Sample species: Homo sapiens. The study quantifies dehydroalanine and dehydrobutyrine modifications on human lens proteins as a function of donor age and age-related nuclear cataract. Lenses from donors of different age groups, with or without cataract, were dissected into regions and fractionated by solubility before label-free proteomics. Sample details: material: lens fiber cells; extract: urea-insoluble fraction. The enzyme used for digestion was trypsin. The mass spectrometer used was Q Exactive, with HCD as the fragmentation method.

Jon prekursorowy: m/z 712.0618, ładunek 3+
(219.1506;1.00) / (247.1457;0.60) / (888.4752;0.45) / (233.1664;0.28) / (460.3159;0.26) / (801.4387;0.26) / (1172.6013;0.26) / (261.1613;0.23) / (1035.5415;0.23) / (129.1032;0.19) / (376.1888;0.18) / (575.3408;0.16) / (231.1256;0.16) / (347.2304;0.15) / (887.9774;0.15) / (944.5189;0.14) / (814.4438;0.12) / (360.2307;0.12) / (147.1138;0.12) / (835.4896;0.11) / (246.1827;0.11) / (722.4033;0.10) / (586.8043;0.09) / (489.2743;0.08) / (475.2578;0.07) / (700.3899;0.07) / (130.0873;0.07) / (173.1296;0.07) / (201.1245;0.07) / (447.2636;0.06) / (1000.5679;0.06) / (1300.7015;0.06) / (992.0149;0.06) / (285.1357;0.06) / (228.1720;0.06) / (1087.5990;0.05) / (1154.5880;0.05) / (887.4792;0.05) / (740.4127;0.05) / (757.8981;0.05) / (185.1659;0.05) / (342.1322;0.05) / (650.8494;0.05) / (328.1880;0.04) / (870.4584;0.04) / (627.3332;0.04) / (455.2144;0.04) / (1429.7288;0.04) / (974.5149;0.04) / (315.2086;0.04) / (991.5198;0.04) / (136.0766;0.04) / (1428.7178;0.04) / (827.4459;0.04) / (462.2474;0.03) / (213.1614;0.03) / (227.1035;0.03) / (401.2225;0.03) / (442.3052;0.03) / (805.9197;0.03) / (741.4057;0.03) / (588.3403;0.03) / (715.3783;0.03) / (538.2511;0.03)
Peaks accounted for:
y1 +K 147.1138
y2 +V 246.1827
y3 +T 347.2304
y4 +L 460.3159
y5 +D 575.3408
y7 +PE 801.4387
y7 2+ 401.2225
y8 +S 888.4752
y9 +F 1035.5415
y10 +H 1172.6013
y10 2+ 586.8043
y11 +K 1300.7015
y11 2+ 650.8494
y12 2+ +V 700.3899
y13 2+ +D 757.8981
y14 2+ +L 814.4438
y15 2+ +F 887.9774
y16 2+ +I 944.5189
b2 +FV 247.1457
b3 +I 360.2307
y1-H2O 129.1032
y1-NH3 130.0873
y2-H2O 228.1720
y4-H2O 442.3052
y8-H2O 870.4584
y10-H2O 1154.5880
a2 219.1506
int TV-CO 173.1296
int VI-CO 185.1659
int TV 201.1245
int VI 213.1614
int PE 227.1035
int IF-CO 233.1664
int IF 261.1613
int HF 285.1357
int LDV 328.1880
int PED 342.1322
int FLD 376.1888
int PEDL 455.2144
int FLDV 475.2578
int IFLD 489.2743
Best match: FVIFLDVKHFSPEDLTVK
Posterior probability: 0.99
Other possibilities: -
Modified residues: none; Formula: C103H156N22O27; Calculated mass: 2133.1510 Da; Precursor mass error: +5.9 ppm; Share of listed intensity explained: 84%; Backbone bonds with an ion: 15 of 17; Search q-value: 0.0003; From protein: Alpha-crystallin A chain (CRYAA, P02489); Protein positions: 71-88; Measured neutral mass: 2133.164 Da